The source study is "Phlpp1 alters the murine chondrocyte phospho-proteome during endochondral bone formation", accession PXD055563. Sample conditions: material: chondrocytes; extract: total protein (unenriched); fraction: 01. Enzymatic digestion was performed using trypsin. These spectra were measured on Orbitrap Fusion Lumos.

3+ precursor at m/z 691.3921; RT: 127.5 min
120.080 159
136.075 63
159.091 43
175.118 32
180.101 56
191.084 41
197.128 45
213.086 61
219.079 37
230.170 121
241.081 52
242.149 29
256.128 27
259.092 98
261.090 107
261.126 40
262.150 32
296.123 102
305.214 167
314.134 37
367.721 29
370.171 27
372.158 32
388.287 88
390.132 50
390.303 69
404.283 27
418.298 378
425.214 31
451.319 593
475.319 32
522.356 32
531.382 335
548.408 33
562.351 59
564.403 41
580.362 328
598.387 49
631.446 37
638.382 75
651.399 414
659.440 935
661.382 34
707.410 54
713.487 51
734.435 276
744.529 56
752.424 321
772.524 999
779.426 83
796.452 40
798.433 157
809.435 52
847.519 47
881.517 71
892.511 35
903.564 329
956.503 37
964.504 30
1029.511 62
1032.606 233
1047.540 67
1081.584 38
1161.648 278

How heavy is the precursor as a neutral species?
It comes to 2071.154 Da, via (m/z − 1.00728) × 3.

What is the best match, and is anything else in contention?
#1 (+304.21)-LIQLMEEIM(+15.99)AEK(+304.21) 99%

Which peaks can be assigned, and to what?
internal-M(+15.99)A-CO (191.084), internal-M(+15.99)A (219.079), internal-EE-H2O (241.081), internal-IQ (242.149), internal-EE (259.092), internal-ME (261.090), internal-IM(+15.99) (261.126), cleaved tag (305.214), internal-MEE (390.132), a1 (390.303), b1 (418.298), y1 (451.319), b2 (531.382), y2-H2O (562.351), y2 (580.362), a3 (631.446), y3 (651.399), b3 (659.440), y4-CH4SO (734.435), a4 (744.529), b4 (772.524), y4 (798.433), y5-CH4SO (847.519), b5 (903.564), b6 (1032.606), b7 (1161.648)

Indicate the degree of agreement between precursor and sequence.
Calculation gives m/z 691.3924, hence an error of -0.5 ppm.

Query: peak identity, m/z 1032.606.
Assignment for m/z 1032.606: b6, i.e. the first 6 residues (LIQLME), charge 1+.